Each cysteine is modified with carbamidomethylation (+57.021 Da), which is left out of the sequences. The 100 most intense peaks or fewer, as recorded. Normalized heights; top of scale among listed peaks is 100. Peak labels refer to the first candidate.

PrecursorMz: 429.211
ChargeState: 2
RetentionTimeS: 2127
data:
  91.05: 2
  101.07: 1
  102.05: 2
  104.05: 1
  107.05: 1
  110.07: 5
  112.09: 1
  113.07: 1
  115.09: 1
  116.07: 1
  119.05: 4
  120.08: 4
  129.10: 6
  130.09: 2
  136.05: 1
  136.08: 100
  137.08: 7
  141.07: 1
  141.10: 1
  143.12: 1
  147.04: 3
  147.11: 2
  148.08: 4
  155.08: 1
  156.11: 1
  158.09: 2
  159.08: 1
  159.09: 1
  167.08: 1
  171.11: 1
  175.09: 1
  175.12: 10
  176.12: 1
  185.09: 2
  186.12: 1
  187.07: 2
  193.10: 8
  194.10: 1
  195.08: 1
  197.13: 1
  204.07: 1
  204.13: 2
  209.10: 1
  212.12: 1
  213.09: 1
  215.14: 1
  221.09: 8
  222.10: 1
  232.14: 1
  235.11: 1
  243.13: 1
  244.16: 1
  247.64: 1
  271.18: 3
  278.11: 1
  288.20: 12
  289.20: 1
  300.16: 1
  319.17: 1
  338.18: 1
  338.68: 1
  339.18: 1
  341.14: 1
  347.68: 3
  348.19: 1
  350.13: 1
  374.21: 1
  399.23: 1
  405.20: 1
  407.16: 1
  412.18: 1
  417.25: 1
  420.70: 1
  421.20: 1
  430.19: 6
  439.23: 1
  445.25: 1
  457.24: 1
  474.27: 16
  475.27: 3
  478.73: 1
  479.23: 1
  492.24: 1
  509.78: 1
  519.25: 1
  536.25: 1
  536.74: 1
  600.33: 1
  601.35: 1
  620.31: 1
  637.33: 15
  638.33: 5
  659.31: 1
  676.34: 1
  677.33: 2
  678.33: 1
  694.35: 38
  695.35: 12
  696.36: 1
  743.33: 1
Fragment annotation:
175.12	y1
288.20	y2
417.25	y3
474.27	y4
637.33	y5
319.17	y5^2+
694.35	y6
221.09	b2
158.09	y1-NH3
271.18	y2-NH3
399.23	y3-H2O
457.24	y4-NH3
620.31	y5-NH3
676.34	y6-H2O
677.33	y6-NH3
338.68	y6-H2O^2+
193.10	a2
420.70	p-NH3^2+
159.08	int(GE-CO)
187.07	int(GE)
215.14	int(EL-CO)
243.13	int(EL)
278.11	int(GYG)
300.16	int(GEL)
350.13	int(YGE)
407.16	int(GYGE)
102.05	immonium E
112.09	immonium R-NH3
136.08	immonium Y
137.08	immonium Y isotope
159.09	y1-NH3 isotope
176.12	y1 isotope
194.10	a2 isotope
222.10	b2 isotope
289.20	y2 isotope
339.18	y6-H2O^2+ isotope
421.20	p-NH3^2+ isotope
475.27	y4 isotope
638.33	y5 isotope
678.33	y6-NH3 isotope
695.35	y6 isotope
696.36	y6 2nd isotope
Putative peptide: YGYGELR (confidence 0.99)
Modified residues: none; Molecular formula: C39H56N10O12; Monoisotopic mass: 856.4079 Da; Matched intensity: 77%; Cleavages seen: 6 of 6; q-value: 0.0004; Protein's organism: Cupriavidus metallidurans; Observed mass: 856.407 Da

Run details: Organism of origin: Cupriavidus metallidurans CH34. Conditions of this sample: medium: Tris-buffered mineral salt medium with sodium gluconate. The enzyme used for digestion was trypsin. Acquisition details: instrument Orbitrap Exploris 480, fragmentation HCD.